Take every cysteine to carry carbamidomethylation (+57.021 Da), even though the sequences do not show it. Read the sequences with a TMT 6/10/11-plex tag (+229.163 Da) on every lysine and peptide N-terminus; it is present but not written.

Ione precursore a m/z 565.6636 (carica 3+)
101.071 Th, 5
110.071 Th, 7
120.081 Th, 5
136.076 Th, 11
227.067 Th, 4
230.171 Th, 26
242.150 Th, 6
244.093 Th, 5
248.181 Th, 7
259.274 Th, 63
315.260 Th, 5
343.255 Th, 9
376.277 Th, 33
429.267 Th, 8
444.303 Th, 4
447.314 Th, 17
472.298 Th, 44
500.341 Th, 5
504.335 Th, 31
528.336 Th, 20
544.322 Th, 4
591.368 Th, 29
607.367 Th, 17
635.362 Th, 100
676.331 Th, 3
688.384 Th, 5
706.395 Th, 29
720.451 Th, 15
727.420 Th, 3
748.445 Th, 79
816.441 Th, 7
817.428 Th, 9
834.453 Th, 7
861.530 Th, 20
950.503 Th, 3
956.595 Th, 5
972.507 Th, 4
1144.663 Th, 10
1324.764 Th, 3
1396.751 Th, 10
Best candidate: IEYILQDSGAK
Reliability: 99%
Modified residues: only the fixed ones
Elemental formula: C71[13C]8H129N15[15N]2O23
Error: +2.0 ppm
Share of listed intensity explained: 75%
Bond coverage: 10 of 10
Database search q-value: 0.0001
Neutral mass: 1693.969 Da
Order taken from the database: none
Assignments:
immonium Q 101.071
immonium Y 136.076
cleaved tag 230.171
LQ internal 242.150
QD internal 244.093
a(1) 315.260
b(1) 343.255
y(1) 376.277
a(2) 444.303
y(2) 447.314
b(2) 472.298
y(3) 504.335
y(4) 591.368
a(3) 607.367
b(3) 635.362
y(5)-H2O 688.384
y(5) 706.395
a(4) 720.451
b(4) 748.445
y(6)-H2O 816.441
y(6)-NH3 817.428
y(6) 834.453
b(5) 861.530

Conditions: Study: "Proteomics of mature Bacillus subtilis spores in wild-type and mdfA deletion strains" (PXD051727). Sample from Bacillus subtilis PY79. Sample details: strain: PY79; material: mature spores; extract: high pH reversed-phase peptide fraction; fraction: 5. Proteins were digested with trypsin. Instrument for these spectra: Orbitrap Fusion.